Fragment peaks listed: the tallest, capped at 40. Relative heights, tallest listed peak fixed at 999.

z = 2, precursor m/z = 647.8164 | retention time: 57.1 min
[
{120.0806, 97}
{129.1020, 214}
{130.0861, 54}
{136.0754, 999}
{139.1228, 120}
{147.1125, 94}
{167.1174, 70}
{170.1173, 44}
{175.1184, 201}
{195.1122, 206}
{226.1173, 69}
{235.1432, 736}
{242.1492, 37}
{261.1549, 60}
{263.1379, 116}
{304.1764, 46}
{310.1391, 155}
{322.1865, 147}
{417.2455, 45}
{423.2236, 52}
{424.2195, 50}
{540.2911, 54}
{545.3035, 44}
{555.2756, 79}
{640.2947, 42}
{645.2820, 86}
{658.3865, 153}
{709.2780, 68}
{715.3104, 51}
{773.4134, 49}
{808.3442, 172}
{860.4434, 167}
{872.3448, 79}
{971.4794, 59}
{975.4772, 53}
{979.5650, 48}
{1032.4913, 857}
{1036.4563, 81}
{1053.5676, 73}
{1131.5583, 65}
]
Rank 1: YVGDSDLQLER (confident)
Modifications: none | Precursor mass error: -1.4 ppm | Intensity explained: 60% | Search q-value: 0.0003 | Source protein: Tubulin beta-3 chain (TUBB3, Q13509) | Organism: Homo sapiens | Precursor neutral mass: 1293.618 Da | Termini: one end was not made by the enzyme
Peaks accounted for: imm. Y at 136.08, y1 at 175.12, a2 at 235.14, int LQ at 242.15, b2 at 263.14, y3 at 417.25, y4 at 545.30, y5 at 658.39, y6 at 773.41, y7 at 860.44, y8 at 975.48, y9 at 1032.49, y10 at 1131.56

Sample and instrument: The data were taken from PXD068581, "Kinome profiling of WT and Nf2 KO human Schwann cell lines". Sample organism: Homo sapiens. Sample details: strain: hTERT ipn02.3 2lambda Schwann cell line; material: cultured Schwann cells; genotype: NF2 knockout; clone: NF2 knockout clone 3; medium: DMEM with 10% fetal bovine serum; extract: multiplexed kinase inhibitor bead (MIB) enrichment. Peptides were generated by digestion with trypsin. These are HCD spectra acquired on Q Exactive HF.